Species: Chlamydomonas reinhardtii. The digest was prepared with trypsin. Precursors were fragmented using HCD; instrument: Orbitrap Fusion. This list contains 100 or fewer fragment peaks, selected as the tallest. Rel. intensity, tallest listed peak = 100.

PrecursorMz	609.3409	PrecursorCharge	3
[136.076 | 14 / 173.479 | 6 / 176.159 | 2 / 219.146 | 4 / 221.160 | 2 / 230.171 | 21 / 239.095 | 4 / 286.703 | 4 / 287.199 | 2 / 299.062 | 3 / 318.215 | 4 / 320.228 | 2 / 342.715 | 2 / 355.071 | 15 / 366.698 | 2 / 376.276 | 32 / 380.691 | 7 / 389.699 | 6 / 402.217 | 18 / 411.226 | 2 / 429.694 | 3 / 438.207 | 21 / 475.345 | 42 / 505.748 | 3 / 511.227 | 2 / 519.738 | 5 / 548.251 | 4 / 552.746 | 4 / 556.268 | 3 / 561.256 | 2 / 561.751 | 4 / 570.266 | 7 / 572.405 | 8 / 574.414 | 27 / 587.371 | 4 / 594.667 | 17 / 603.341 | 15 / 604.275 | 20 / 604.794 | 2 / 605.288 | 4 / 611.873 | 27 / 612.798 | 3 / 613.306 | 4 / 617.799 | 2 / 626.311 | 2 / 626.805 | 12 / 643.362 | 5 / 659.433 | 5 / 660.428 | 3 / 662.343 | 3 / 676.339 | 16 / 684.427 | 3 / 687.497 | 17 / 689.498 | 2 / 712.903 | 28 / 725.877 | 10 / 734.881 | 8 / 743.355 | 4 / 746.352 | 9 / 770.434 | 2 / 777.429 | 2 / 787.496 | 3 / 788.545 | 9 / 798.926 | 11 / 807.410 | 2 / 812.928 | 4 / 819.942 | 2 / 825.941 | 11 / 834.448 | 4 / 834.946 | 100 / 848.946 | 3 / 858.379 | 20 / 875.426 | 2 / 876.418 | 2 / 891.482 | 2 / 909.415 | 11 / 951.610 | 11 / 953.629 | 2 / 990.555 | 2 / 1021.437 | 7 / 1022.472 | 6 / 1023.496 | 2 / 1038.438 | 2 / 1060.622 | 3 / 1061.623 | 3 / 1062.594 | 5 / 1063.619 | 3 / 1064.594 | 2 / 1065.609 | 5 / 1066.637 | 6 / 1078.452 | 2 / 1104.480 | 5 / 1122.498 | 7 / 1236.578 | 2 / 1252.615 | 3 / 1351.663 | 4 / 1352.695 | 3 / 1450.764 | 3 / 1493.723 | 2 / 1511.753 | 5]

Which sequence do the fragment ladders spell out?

The precursor ion at m/z 609.3409 carries charge 3+, so its neutral mass is 1825.001 Da.

y series | from C-terminus | start H2O + H+ (19.018):
y1 376.276: +357.258 = K(+229.16)
y2 475.345: +99.069 = V
y3 574.414: +99.069 = V
y4 687.497: +113.083 = L/I
y5 788.545: +101.048 = T
y6 951.610: +163.065 = Y
y7 1066.637: +115.027 = D
Difference between MH+ and the last y ion: 759.37 = a gap of unknown composition

b ions: N-terminus first, starting mass one proton (1.007):
b2 402.217: +401.210 = a gap, perhaps D + G, after taking off the terminal +229.16
b4 604.275: +202.058 = a gap, perhaps A + M, or D + S
b(n) 1351.663: +747.388 = a gap of unknown composition
MH+ minus water minus the last b ion: 456.33 = a gap, perhaps K(+229.16) + V

Across the two ladders, b 604.275 to the complement of y 1066.637: 156.10 = R

These steps get as far as (401.210 Da)(202.058 Da)RDYTLVVK(tmt), leaving the gaps open. L is written for L/I.

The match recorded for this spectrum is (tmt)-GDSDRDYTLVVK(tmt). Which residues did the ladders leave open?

(tmt)-GD accounts for the 401.210 gap (calc. 401.211).
SD accounts for the 202.058 gap (calc. 202.059).
Calculated mass 1824.999 Da; observed 1825.001 Da.

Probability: 0.99
Peak labels: 136.076 is imm Y; 230.171 is tag ion; 376.276 is y1; 380.691 is b5++; 402.217 is b2; 429.694 is b6-NH3++; 438.207 is b6++; 475.345 is y2; 511.227 is b7-NH3++; 519.738 is b7++; 561.256 is b8-H2O++; 561.751 is b8-NH3++; 570.266 is b8++; 574.414 is y3; 603.341 is precursor-H2O+++; 604.275 is b4; 611.873 is y8++; 617.799 is b9-H2O++; 626.805 is b9++; 676.339 is b10++; 687.497 is y4; 712.903 is y10++; 725.877 is b11++; 743.355 is b5-NH3; 788.545 is y5; 858.379 is b6-NH3; 951.610 is y6; 1021.437 is b7-NH3; 1066.637 is y7; 1122.498 is b8-NH3; 1351.663 is b10